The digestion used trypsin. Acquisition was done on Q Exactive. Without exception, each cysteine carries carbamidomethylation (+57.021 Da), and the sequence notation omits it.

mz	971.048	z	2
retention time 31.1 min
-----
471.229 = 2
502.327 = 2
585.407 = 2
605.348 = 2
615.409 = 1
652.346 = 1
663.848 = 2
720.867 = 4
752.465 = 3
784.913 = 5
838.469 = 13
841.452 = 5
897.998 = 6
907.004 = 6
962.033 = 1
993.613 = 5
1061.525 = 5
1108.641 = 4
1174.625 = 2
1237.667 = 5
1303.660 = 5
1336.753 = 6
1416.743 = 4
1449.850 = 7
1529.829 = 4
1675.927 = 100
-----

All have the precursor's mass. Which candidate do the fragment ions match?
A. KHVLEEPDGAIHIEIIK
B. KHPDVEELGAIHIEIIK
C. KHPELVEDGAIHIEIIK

(C)
Matching the b and y ions to the spectrum gives 12 for A, 11 for B and 16 for C.

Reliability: 0.99
Ion assignments:
502.327  y4
605.348  b5
615.409  y5
663.848  b12++
752.465  y6
784.913  b14++
838.469  y15++
841.452  b15++
897.998  b16++
907.004  y16++
962.033  precursor-H2O++
993.613  y9
1108.641  y10
1237.667  y11
1336.753  y12
1449.850  y13
1675.927  y15